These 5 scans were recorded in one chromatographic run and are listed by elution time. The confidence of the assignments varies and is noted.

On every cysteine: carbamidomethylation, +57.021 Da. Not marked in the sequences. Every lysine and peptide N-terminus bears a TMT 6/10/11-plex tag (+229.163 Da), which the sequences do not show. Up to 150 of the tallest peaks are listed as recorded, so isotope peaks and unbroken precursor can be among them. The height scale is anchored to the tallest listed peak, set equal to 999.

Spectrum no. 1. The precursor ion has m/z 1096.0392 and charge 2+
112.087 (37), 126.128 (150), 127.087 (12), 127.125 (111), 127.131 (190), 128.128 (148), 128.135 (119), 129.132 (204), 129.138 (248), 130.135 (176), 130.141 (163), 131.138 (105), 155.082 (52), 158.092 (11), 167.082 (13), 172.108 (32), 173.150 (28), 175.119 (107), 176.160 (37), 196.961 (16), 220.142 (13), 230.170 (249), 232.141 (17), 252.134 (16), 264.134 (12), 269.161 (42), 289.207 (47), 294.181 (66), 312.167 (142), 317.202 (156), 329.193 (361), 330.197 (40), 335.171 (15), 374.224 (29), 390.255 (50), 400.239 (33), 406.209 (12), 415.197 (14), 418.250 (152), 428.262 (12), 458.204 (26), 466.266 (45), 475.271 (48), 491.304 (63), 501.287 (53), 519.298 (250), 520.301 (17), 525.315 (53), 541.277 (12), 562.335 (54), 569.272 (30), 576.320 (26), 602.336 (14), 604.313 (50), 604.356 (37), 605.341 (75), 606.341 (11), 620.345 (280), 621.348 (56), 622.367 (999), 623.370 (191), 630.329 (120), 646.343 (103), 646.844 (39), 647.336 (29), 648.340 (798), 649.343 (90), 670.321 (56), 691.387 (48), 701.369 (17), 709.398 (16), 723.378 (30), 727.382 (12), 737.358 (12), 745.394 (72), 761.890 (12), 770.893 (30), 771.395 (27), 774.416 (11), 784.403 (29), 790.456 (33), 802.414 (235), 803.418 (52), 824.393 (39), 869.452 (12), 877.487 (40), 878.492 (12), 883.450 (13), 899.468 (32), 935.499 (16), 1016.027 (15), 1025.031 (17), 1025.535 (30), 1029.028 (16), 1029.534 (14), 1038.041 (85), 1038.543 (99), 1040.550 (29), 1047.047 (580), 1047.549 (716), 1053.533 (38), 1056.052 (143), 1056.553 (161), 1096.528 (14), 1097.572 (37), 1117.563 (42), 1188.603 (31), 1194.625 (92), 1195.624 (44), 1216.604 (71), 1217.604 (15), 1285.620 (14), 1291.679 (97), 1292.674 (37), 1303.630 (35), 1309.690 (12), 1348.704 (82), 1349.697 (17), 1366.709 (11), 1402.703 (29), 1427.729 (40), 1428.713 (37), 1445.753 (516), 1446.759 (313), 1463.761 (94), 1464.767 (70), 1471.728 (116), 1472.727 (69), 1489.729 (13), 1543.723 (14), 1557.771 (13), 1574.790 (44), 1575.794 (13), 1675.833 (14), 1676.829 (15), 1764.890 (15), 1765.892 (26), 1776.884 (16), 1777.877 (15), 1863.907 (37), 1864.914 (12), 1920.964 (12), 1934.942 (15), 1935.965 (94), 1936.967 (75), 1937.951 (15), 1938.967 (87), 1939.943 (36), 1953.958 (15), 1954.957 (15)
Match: STTEPGPPGYSVS[Phospho]PPVPGR - confident
Calculated monoisotopic mass: 2190.0561 Da | Protein: Hepatic and glial cell adhesion molecule (Hepacam, Q640R3)
Interpreted peaks:
mz,ion
112.087,imm(R-NH3)
126.128,reporter ion
127.087,internal-PG-CO
127.125,reporter ion
127.131,reporter ion
128.128,reporter ion
128.135,reporter ion
129.132,reporter ion
129.138,reporter ion
130.135,reporter ion
130.141,reporter ion
131.138,reporter ion
155.082,internal-PG
158.092,y1-NH3
175.119,y1
230.170,tag ion
232.141,y2
252.134,internal-PGP
289.207,a1
294.181,internal-PPV
312.167,y3-NH3
317.202,b1
329.193,y3
330.197,y3 M+1
390.255,a2
400.239,b2-H2O
406.209,internal-PGPPG
415.197,internal-PPGY
418.250,b2
428.262,y4
491.304,a3
501.287,b3-H2O
519.298,b3
520.301,b3 M+1
525.315,y5
569.272,internal-PGPPGY
605.341,y6-NH3
606.341,y6-NH3 M+1
620.345,a4
621.348,a4 M+1
622.367,y6
623.370,y6 M+1
630.329,b4-H2O
646.343,y13-H3PO4 2+
646.844,y13-H3PO4 2+ M+1
648.340,b4
649.343,b4 M+1
691.387,y7-H3PO4
723.378,y15-H3PO4 2+
727.382,b5-H2O
745.394,b5
774.416,a6
784.403,b6-H2O
790.456,y8-H3PO4
802.414,b6
803.418,b6 M+1
877.487,y9-H3PO4
878.492,y9-H3PO4 M+1
899.468,b7
1040.550,y10-H3PO4
1047.047,prec-H3PO4 2+
1047.549,prec-H3PO4 2+ M+1
1053.533,b9
1188.603,a10
1194.625,y12-H3PO4
1195.624,y12-H3PO4 M+1
1216.604,b10
1217.604,b10 M+1
1285.620,b11-H2O
1291.679,y13-H3PO4
1292.674,y13-H3PO4 M+1
1303.630,b11
1348.704,y14-H3PO4
1349.697,y14-H3PO4 M+1
1402.703,b12
1445.753,y15-H3PO4
1446.759,y15-H3PO4 M+1
1471.728,b13-H3PO4
1472.727,b13-H3PO4 M+1
1543.723,y15
1574.790,y16-H3PO4
1575.794,y16-H3PO4 M+1
1675.833,y17-H3PO4
1676.829,y17-H3PO4 M+1
1764.890,b16-H3PO4
1765.892,b16-H3PO4 M+1
1776.884,y18-H3PO4
1777.877,y18-H3PO4 M+1

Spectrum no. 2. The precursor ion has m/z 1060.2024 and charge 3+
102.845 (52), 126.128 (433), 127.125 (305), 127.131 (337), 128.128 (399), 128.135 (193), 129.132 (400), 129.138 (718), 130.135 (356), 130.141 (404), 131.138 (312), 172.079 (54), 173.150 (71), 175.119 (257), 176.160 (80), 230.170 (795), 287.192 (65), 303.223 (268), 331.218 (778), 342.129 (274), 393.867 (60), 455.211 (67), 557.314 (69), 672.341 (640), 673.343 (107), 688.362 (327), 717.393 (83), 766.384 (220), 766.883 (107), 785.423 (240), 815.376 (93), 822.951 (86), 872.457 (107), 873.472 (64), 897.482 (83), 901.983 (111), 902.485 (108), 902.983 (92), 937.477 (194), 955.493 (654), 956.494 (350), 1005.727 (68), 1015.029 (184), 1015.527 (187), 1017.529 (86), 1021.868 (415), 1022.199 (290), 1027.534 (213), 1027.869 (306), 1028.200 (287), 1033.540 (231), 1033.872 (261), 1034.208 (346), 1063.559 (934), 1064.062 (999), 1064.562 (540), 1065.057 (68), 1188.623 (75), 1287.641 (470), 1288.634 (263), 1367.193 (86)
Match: TPEDIST[Phospho]PPEGTKPCLQTPVTSER - fairly confident
Calculated monoisotopic mass: 3177.5671 Da | Protein: Ankyrin-2 (Ank2, Q8C8R3)
Interpreted peaks:
mz,ion
126.128,reporter ion
127.125,reporter ion
127.131,reporter ion
128.128,reporter ion
128.135,reporter ion
129.132,reporter ion
129.138,reporter ion
130.135,reporter ion
130.141,reporter ion
131.138,reporter ion
175.119,y1
230.170,tag ion
303.223,a1
331.218,b1
342.129,internal-PED
455.211,internal-PEDI
557.314,b3
672.341,b4
673.343,b4 M+1
688.362,y6
785.423,b5
822.951,y12 2+
872.457,b6
873.472,y13 2+
897.482,b13-H3PO4 2+
901.983,y14 2+
902.485,y14 2+ M+1
902.983,y14 2+ M+2
937.477,b13-H2O 2+
955.493,b7-H3PO4
956.494,b7-H3PO4 M+1
1015.029,y16 2+
1015.527,y16 2+ M+1
1027.534,prec-H3PO4 3+
1027.869,prec-H3PO4 3+ M+1
1028.200,prec-H3PO4 3+ M+2
1063.559,y17 2+
1064.062,y17 2+ M+1
1064.562,y17 2+ M+2
1065.057,y17 2+ M+3
1287.641,y11
1288.634,y11 M+1

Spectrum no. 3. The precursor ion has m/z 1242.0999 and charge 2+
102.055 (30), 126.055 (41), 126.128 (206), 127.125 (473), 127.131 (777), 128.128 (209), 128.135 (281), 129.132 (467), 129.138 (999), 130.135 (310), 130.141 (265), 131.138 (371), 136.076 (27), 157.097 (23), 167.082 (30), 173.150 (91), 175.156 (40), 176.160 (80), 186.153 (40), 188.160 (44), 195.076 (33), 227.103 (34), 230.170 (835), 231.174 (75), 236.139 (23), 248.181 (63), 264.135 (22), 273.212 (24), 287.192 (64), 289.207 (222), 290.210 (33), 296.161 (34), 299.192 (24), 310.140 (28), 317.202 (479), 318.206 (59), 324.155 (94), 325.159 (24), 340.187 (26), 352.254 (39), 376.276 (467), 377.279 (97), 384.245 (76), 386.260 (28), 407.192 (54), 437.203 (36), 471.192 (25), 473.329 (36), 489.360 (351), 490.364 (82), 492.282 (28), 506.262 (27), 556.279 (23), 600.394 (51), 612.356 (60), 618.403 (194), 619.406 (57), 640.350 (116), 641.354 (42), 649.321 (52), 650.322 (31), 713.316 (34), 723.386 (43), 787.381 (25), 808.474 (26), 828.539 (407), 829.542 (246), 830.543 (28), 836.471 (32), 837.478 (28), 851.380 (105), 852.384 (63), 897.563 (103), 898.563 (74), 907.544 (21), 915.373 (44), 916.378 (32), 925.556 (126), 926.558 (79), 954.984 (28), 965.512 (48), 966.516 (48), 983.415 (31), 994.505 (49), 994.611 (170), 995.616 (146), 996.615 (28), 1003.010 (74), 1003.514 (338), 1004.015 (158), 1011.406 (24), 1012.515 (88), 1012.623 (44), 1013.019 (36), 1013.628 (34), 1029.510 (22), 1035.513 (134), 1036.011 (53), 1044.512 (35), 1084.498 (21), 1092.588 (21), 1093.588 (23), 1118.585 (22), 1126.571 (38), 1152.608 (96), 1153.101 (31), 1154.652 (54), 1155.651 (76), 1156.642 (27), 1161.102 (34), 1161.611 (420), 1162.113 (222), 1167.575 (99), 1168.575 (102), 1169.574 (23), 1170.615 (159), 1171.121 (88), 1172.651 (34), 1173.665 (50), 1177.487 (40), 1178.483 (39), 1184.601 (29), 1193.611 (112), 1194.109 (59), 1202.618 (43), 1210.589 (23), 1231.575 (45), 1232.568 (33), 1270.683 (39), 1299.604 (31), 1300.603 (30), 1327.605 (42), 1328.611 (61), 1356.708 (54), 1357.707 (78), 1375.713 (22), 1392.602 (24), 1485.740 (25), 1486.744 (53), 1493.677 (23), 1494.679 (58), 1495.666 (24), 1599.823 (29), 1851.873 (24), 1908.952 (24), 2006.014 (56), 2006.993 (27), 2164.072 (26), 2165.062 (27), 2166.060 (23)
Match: SPPEM[Oxidation]LESDCPS[Phospho]PLELK - fairly confident
Calculated monoisotopic mass: 2482.1778 Da | Protein: Dual specificity calcium/calmodulin-dependent 3',5'-cyclic nucleotide phosphodiesterase 1B (Pde1b, Q01065)
Interpreted peaks:
mz,ion
102.055,imm(E)
126.128,reporter ion
127.125,reporter ion
127.131,reporter ion
128.128,reporter ion
128.135,reporter ion
129.132,reporter ion
129.138,reporter ion
130.135,reporter ion
130.141,reporter ion
131.138,reporter ion
230.170,tag ion
231.174,tag ion M+1
289.207,a1
290.210,a1 M+1
317.202,b1
318.206,b1 M+1
324.155,internal-PPE
325.159,internal-PPE M+1
340.187,internal-PLE
376.276,y1
377.279,y1 M+1
386.260,a2
471.192,internal-PPEM[Oxidation]
489.360,y2
490.364,y2 M+1
600.394,y3-H2O
612.356,a4
618.403,y3
619.406,y3 M+1
640.350,b4
641.354,b4 M+1
713.316,internal-PPEM[Oxidation]LE
723.386,b5-CH4SO
787.381,b5
828.539,y5
829.542,y5 M+1
830.543,y5 M+2
836.471,b6-CH4SO
837.478,b6-CH4SO M+1
897.563,y6-H3PO4
898.563,y6-H3PO4 M+1
965.512,b7-CH4SO
966.516,b7-CH4SO M+1
994.611,y7-H3PO4
995.616,y7-H3PO4 M+1
996.615,y7-H3PO4 M+2
1029.510,b7
1092.588,y7
1093.588,y7 M+1
1154.652,y8-H3PO4
1155.651,y8-H3PO4 M+1
1167.575,b9-CH4SO
1168.575,b9-CH4SO M+1
1169.574,b9-CH4SO M+2
1231.575,b9
1232.568,b9 M+1
1327.605,b10-CH4SO
1328.611,b10-CH4SO M+1
1356.708,y10-H3PO4
1357.707,y10-H3PO4 M+1
1485.740,y11-H3PO4

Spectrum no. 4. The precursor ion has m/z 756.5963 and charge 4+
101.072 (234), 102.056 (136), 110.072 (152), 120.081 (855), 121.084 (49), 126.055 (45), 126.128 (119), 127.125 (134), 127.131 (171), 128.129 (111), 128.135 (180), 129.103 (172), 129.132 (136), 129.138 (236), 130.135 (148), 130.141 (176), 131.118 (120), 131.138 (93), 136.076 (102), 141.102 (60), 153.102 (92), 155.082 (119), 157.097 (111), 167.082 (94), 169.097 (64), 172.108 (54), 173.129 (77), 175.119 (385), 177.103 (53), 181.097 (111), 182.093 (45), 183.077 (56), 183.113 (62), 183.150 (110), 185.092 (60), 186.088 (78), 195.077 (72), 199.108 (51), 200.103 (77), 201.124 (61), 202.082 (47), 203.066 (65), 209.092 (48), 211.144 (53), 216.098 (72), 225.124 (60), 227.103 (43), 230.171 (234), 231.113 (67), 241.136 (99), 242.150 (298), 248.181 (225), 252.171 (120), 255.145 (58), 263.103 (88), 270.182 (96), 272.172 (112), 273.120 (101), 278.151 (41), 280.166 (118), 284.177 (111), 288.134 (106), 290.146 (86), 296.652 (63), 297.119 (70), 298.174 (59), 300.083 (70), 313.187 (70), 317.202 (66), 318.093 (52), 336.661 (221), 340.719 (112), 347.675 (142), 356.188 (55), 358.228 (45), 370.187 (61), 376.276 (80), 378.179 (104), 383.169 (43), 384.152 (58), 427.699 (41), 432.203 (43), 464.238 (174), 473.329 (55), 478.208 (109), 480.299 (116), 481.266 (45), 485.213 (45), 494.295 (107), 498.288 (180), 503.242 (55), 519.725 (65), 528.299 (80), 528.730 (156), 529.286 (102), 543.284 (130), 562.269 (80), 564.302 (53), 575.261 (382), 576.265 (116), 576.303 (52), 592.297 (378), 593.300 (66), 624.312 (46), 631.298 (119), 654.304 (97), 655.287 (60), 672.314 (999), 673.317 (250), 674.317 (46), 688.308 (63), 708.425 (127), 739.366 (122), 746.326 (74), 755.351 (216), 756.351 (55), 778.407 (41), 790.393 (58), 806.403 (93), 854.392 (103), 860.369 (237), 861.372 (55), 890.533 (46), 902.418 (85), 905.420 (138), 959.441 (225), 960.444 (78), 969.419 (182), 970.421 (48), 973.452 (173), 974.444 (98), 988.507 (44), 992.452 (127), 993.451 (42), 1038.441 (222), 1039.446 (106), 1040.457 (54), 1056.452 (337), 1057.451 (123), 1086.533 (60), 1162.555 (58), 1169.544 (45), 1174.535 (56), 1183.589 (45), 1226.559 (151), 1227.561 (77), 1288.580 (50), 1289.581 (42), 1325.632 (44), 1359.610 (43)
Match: SM[Oxidation]QFDDSIGVLQANSQGFT[Phospho]PPGMDR - confident
Calculated monoisotopic mass: 3022.3405 Da | Protein: Calcium-activated potassium channel subunit alpha-1 (Kcnma1, Q08460)
Interpreted peaks:
mz,ion
101.072,imm(Q)
120.081,imm(F)
121.084,imm(F) M+1
126.128,reporter ion
127.125,reporter ion
127.131,reporter ion
128.129,reporter ion
128.135,reporter ion
129.103,internal-GV-CO
129.132,reporter ion
129.138,reporter ion
130.135,reporter ion
130.141,reporter ion
131.138,reporter ion
155.082,internal-PG
157.097,internal-GV
172.108,internal-QA-CO
173.129,internal-SI-CO
175.119,y1
183.113,internal-SI-H2O
186.088,internal-AN
200.103,internal-QA
201.124,internal-SI
202.082,internal-NS
203.066,internal-DS
216.098,internal-SQ
230.171,tag ion
242.150,internal-LQ
263.103,internal-FD
270.182,internal-IGV
273.120,y2-NH3
288.134,y5 2+
290.146,y2
300.083,internal-DDS-H2O
313.187,internal-LQA
317.202,b1
318.093,internal-DDS
336.661,y6 2+
378.179,y7-H3PO4 2+
464.238,b2
478.208,y4
528.299,b3-CH4SO
564.302,a3
575.261,y5
576.265,y5 M+1
592.297,b3
593.300,b3 M+1
654.304,y6-H2O
655.287,y6-NH3
672.314,y6
673.317,y6 M+1
674.317,y6 M+2
739.366,b4
790.393,b5-CH4SO
854.392,b5
902.418,y8-H3PO4
905.420,b6-CH4SO
959.441,y9-H3PO4
960.444,y9-H3PO4 M+1
969.419,b6
970.421,b6 M+1
992.452,b7-CH4SO
993.451,b7-CH4SO M+1
1038.441,b7-H2O
1039.446,b7-H2O M+1
1040.457,b7-H2O M+2
1056.452,b7
1057.451,b7 M+1
1162.555,b9-CH4SO
1169.544,b8
1174.535,y11-H3PO4
1226.559,b9
1227.561,b9 M+1
1288.580,y12-H3PO4
1289.581,y12-H3PO4 M+1
1325.632,b10
1359.610,y13-H3PO4

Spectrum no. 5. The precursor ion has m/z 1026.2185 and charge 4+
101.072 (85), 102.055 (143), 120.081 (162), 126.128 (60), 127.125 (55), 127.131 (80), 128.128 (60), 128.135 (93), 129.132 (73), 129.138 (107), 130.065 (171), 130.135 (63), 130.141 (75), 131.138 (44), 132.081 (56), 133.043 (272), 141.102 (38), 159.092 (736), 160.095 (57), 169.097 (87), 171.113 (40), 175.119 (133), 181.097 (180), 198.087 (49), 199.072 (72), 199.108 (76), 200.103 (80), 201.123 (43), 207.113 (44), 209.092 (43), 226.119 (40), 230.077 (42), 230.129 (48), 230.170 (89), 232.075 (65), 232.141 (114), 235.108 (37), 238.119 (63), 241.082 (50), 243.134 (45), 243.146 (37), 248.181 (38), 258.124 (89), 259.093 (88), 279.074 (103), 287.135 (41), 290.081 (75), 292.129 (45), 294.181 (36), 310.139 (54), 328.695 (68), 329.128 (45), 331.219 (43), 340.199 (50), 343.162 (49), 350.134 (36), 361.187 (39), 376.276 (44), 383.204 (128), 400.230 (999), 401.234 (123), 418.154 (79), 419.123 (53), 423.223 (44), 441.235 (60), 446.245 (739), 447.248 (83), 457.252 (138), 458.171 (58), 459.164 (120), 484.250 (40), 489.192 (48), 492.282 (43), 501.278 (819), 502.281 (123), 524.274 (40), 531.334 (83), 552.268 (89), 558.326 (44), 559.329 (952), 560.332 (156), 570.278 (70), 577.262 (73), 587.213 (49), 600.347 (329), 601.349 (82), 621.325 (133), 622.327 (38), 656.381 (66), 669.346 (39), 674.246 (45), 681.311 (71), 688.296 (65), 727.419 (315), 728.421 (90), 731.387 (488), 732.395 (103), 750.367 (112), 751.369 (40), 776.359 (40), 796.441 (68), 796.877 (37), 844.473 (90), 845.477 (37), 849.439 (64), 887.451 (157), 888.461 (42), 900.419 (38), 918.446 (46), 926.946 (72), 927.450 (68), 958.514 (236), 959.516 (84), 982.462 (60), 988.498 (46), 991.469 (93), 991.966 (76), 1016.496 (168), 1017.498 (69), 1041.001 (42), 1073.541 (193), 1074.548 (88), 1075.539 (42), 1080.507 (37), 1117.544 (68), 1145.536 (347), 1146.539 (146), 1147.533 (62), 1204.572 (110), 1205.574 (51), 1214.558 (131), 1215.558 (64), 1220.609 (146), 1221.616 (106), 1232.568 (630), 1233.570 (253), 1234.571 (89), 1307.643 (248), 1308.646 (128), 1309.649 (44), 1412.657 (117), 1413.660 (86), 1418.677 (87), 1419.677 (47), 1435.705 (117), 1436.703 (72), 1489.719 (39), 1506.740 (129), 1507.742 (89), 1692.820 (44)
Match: TDIPACEESPT[Phospho]PTLEEVCAWAQSFDNLMVTPAGR - leaning / TDIPACEESPTPT[Phospho]LEEVCAWAQSFDNLMVTPAGR - doubtful
Same sequence; the site is what is uncertain.
Protein: Regulator of G-protein signaling 20 (Rgs20, Q9QZB1)
Interpreted peaks, taking the likeliest candidate:
mz,ion
101.072,imm(Q)
102.055,imm(E)
120.081,imm(F)
126.128,reporter ion
127.125,reporter ion
127.131,reporter ion
128.128,reporter ion
128.135,reporter ion
129.132,reporter ion
129.138,reporter ion
130.135,reporter ion
130.141,reporter ion
131.138,reporter ion
133.043,imm(C(cam))
141.102,internal-PA-CO
159.092,imm(W)
160.095,imm(W) M+1
169.097,internal-PA
171.113,internal-PT-CO
175.119,y1
181.097,internal-PT-H2O
199.108,internal-PT
200.103,internal-AQ
201.123,internal-VT
207.113,internal-SF-CO
226.119,internal-PAG
230.077,internal-DN
230.129,internal-AW-CO
230.170,tag ion
232.075,internal-AC
232.141,y2
235.108,internal-SF
241.082,internal-EE-H2O
243.134,internal-LE
258.124,internal-AW
259.093,internal-EE
279.074,internal-PT[Phospho]
287.135,internal-AQS
290.081,internal-CE
329.128,internal-PAC
331.219,b1
343.162,internal-DNL
350.134,internal-SFD
383.204,y4-NH3
400.230,y4
401.234,y4 M+1
418.154,internal-CAW
419.123,internal-CEE
441.235,internal-PTLE
446.245,b2
447.248,b2 M+1
458.171,internal-PACE
484.250,y5-NH3
489.192,internal-CAWA
501.278,y5
502.281,y5 M+1
531.334,a3
559.329,b3
560.332,b3 M+1
570.278,internal-PTLEE
587.213,internal-PACEE
600.347,y6
601.349,y6 M+1
656.381,b4
669.346,internal-PTLEEV
674.246,internal-PACEES
727.419,b5
728.421,b5 M+1
731.387,y7
732.395,y7 M+1
844.473,y8
845.477,y8 M+1
887.451,b6
888.461,b6 M+1
958.514,y9
959.516,y9 M+1
988.498,a7
1016.496,b7
1017.498,b7 M+1
1073.541,y10
1074.548,y10 M+1
1117.544,a8
1145.536,b8
1146.539,b8 M+1
1147.533,b8 M+2
1204.572,a9
1205.574,a9 M+1
1214.558,b9-H2O
1215.558,b9-H2O M+1
1220.609,y11
1221.616,y11 M+1
1232.568,b9
1233.570,b9 M+1
1234.571,b9 M+2
1307.643,y12
1308.646,y12 M+1
1309.649,y12 M+2
1412.657,b11-H3PO4
1413.660,b11-H3PO4 M+1
1418.677,y13-NH3
1419.677,y13-NH3 M+1
1435.705,y13
1436.703,y13 M+1
1489.719,y14-NH3
1506.740,y14
1507.742,y14 M+1
1692.820,y15

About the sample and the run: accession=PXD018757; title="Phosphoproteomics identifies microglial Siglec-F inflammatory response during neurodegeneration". Organism: Mus musculus. Phosphoproteomics of mouse models of neurodegeneration (CK-p25, 5XFAD, Tau P301S) in hippocampus and cortex, compared with wild-type or control mice. TMT-multiplexed peptides were enriched for phosphotyrosine, MAPK/CDK substrate motifs or global phosphopeptides. The sample: method: TMT labelled, phosphopeptide enrichment, LC-MS/MS. Protease for the digest: trypsin. The fragments were produced by HCD.